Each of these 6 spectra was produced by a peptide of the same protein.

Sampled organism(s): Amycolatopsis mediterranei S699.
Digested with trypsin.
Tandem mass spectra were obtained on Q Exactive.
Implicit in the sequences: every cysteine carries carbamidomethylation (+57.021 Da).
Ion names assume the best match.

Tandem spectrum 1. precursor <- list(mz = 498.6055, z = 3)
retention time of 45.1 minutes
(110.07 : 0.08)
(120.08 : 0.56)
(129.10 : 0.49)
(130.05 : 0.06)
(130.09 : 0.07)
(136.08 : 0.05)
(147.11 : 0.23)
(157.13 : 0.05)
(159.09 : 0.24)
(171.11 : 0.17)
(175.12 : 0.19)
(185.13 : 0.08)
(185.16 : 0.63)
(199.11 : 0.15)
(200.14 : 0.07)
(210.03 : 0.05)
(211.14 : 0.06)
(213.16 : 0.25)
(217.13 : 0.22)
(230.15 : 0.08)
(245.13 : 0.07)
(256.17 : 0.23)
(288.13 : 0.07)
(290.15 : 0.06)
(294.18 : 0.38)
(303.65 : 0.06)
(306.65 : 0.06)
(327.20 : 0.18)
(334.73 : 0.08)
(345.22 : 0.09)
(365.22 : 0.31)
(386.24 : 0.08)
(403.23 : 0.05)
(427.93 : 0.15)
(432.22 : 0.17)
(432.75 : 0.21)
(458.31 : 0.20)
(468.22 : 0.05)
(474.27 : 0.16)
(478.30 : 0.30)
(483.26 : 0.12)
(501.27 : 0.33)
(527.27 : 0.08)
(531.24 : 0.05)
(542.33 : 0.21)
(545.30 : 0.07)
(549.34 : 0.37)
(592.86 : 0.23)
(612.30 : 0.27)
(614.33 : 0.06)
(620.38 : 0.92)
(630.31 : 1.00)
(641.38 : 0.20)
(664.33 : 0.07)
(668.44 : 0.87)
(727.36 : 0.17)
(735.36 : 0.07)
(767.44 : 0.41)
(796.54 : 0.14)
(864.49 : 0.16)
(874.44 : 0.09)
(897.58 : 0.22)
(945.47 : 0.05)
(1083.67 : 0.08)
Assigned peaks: 147.11 y1 | 294.18 y2 | 365.22 y3 | 478.30 y4 | 549.34 y5 | 620.38 y6 | 767.44 y7 | 864.49 y8 | 432.75 y8^2+ | 200.14 b2 | 386.24 b4 | 501.27 b5 | 630.31 b6 | 727.36 b7 | 945.47 b9 | 129.10 y1-H2O | 130.09 y1-NH3 | 483.26 b5-H2O | 612.30 b6-H2O | 306.65 b6-H2O^2+ | 157.13 internal AL-CO | 185.13 internal AL | 217.13 internal PF-CO | 245.13 internal PF | 256.17 internal AAL | 290.15 internal FAA | 327.20 internal AALA | 403.23 internal FAAL | 120.08 F immonium
What it could be: {"KASVDEPFAALAFK": "confident"}
Likely also present: LVPTWTKPIIIGR, charge 3, m/z 498.64; its peaks: 175.12 y1 | 213.16 b2 | 345.22 y3 | 458.31 y4 | 668.44 y6 | 796.54 y7 | 1083.67 y9

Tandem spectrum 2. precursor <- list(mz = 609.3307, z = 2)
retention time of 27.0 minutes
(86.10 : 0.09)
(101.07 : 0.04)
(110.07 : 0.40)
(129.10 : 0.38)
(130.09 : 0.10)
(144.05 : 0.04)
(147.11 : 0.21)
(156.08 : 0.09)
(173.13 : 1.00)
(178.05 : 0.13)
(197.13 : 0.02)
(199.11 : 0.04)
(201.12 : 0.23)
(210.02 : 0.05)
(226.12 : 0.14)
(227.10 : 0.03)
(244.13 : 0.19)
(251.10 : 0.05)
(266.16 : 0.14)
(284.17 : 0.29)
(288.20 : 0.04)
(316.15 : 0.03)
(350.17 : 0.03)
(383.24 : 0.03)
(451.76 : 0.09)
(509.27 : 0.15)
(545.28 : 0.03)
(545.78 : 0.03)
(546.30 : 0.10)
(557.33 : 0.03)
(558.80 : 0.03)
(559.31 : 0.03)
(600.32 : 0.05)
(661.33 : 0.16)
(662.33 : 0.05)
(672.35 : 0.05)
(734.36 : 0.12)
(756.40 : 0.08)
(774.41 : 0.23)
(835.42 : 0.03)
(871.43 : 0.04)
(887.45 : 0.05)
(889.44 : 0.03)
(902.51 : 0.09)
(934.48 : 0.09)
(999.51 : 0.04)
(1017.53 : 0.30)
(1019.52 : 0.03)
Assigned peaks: 147.11 y1 | 284.17 y2 | 383.24 y3 | 546.30 y4 | 661.33 y5 | 774.41 y6 | 902.51 y7 | 451.76 y7^2+ | 1017.53 y8 | 509.27 y8^2+ | 558.80 y9^2+ | 201.12 b2 | 316.15 b3 | 557.33 b5 | 672.35 b6 | 835.42 b7 | 934.48 b8 | 129.10 y1-H2O | 130.09 y1-NH3 | 266.16 y2-H2O | 756.40 y6-H2O | 999.51 y8-H2O | 173.13 a2 | 600.32 parent-H2O^2+ | 244.13 internal DK | 86.10 L/I immonium | 110.07 H immonium
What it could be: {"TVDKLDYVHK": "confident"}

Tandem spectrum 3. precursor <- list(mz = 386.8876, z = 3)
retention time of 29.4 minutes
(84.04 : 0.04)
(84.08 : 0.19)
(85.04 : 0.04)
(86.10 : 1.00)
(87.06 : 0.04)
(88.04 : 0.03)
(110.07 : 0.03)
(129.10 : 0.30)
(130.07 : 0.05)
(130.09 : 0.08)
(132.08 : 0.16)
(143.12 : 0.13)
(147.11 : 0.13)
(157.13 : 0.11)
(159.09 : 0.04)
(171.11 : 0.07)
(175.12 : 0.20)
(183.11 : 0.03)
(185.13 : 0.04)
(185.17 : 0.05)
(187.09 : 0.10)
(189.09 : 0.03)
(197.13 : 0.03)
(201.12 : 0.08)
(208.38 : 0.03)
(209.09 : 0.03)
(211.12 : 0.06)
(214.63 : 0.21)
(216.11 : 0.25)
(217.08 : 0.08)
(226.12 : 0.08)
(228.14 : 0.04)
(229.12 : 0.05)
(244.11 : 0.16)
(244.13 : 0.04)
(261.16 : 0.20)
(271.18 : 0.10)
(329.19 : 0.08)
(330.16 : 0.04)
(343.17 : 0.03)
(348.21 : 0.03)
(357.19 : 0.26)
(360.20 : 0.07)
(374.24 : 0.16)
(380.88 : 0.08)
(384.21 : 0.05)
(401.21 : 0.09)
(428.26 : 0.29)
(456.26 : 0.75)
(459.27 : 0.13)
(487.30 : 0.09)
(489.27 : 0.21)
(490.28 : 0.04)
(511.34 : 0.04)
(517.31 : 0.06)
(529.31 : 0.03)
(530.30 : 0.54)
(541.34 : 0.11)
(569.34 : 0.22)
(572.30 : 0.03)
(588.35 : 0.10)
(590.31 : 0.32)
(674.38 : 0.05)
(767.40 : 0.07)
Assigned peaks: 147.11 y1 | 261.16 y2 | 374.24 y3 | 489.27 y4 | 590.31 y5 | 228.14 b2 | 357.19 b3 | 456.26 b4 | 569.34 b5 | 129.10 y1-H2O | 130.09 y1-NH3 | 572.30 y5-H2O | 211.12 b2-NH3 | 767.40 b7-H2O | 384.21 b7-H2O^2+ | 329.19 a3 | 428.26 a4 | 541.34 a5 | 380.88 parent-H2O^3+ | 189.09 internal TD-CO | 201.12 internal EV-CO | 217.08 internal TD | 229.12 internal EV | 330.16 internal LTD | 84.04 E-H2O immonium | 84.08 K-NH3 immonium | 86.10 L/I immonium | 87.06 N immonium | 88.04 D immonium
What it could be: {"AREVLTDLNK": "confident"}

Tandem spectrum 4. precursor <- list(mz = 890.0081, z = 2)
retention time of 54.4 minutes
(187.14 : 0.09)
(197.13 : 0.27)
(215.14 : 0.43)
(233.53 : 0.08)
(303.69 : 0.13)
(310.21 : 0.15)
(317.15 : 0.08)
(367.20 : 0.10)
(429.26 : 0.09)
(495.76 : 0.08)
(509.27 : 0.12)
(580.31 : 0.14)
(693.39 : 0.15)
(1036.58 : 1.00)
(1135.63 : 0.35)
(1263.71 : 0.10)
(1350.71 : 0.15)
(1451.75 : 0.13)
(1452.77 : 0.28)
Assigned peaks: 509.27 y5 | 580.31 y6 | 693.39 y7 | 1036.58 y10 | 1135.63 y11 | 1263.71 y12 | 215.14 b2 | 429.26 b4 | 197.13 b2-H2O | 310.21 b3-H2O | 187.14 a2 | 317.15 internal TSQ
What it could be: {"LTITSQVFPVLAGSAFK": "confident"}

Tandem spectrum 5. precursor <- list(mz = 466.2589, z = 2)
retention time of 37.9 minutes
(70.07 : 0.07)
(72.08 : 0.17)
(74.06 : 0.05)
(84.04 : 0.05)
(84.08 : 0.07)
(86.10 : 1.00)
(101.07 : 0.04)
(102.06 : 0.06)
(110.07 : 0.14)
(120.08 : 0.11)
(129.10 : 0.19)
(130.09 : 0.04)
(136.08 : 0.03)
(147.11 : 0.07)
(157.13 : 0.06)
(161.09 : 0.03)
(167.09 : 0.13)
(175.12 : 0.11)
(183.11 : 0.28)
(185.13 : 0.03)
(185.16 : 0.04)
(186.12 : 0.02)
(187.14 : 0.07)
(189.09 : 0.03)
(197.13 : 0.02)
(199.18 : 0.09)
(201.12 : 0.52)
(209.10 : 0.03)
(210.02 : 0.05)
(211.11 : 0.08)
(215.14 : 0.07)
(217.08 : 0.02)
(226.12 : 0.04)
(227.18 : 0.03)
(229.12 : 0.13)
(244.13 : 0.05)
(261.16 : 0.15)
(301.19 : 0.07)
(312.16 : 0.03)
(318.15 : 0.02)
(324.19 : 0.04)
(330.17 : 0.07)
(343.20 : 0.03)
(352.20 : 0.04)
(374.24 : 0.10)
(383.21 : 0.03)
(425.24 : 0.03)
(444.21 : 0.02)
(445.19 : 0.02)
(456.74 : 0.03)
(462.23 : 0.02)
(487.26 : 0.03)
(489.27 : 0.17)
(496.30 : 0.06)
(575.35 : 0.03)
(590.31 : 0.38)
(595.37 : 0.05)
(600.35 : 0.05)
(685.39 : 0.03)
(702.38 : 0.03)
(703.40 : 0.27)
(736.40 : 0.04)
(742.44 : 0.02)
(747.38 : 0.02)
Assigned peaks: 147.11 y1 | 261.16 y2 | 374.24 y3 | 489.27 y4 | 590.31 y5 | 703.40 y6 | 352.20 y6^2+ | 229.12 b2 | 129.10 y1-H2O | 130.09 y1-NH3 | 244.13 y2-NH3 | 685.39 y6-H2O | 343.20 y6-H2O^2+ | 211.11 b2-H2O | 324.19 b3-H2O | 425.24 b4-H2O | 102.06 a1 | 201.12 a2 | 187.14 internal LT-CO | 189.09 internal TD-CO | 197.13 internal LT-H2O | 215.14 internal LT | 217.08 internal TD | 312.16 internal LTD-H2O | 330.17 internal LTD | 444.21 internal TDLN | 72.08 V immonium | 74.06 T immonium | 84.04 E-H2O immonium | 84.08 K-NH3 immonium | 86.10 L/I immonium
What it could be: {"EVLTDLNK": "confident"}

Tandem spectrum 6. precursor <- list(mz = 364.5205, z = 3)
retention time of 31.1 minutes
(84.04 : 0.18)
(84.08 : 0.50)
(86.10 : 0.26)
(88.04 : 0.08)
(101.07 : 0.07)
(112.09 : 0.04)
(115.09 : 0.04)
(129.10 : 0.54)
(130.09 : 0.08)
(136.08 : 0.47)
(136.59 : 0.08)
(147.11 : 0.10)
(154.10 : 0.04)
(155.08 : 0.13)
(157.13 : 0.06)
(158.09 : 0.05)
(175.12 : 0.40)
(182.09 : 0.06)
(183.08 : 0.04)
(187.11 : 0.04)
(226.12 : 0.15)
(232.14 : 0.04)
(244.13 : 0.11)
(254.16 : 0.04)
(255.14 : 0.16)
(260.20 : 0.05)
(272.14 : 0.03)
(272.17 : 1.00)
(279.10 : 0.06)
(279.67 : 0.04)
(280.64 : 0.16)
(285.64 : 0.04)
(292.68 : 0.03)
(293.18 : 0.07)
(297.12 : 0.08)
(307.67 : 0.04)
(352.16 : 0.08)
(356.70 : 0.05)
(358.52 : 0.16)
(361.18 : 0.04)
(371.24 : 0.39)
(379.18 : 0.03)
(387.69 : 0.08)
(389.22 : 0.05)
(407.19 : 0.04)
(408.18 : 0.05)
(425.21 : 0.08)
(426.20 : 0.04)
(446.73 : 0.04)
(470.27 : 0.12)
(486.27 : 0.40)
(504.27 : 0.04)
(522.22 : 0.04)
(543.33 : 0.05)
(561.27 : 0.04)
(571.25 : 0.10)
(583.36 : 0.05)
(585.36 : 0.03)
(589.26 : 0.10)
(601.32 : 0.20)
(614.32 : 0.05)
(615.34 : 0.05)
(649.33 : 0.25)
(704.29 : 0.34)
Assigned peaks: 175.12 y1 | 272.17 y2 | 136.59 y2^2+ | 371.24 y3 | 486.27 y4 | 649.33 y5 | 446.73 y7^2+ | 158.09 y1-NH3 | 254.16 y2-H2O | 255.14 y2-NH3 | 182.09 b2-H2O | 183.08 b2-NH3 | 297.12 b3-H2O | 425.21 b4-H2O | 426.20 b4-NH3 | 589.26 b5-NH3 | 704.29 b6-NH3 | 352.16 b6-H2O^2+ | 101.07 a1 | 358.52 parent-H2O^3+ | 244.13 internal DK | 279.10 internal YD | 407.19 internal DKY | 522.22 internal DKYD | 84.04 Q-NH3 immonium | 84.08 K-NH3 immonium | 88.04 D immonium | 112.09 R-NH3 immonium | 136.08 Y immonium
What it could be: {"QADKYDVPR": "confident"}

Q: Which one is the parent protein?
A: Elongation factor G (fusA, A0A9R0NRC4).

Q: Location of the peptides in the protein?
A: AREVLTDLNK (2-11), EVLTDLNK (4-11), QADKYDVPR (124-132), LTITSQVFPVLAGSAFK (251-267), KASVDEPFAALAFK (305-318), TVDKLDYVHK (492-501).

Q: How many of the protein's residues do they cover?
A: Coverage: 60 of 699 residues, 9%.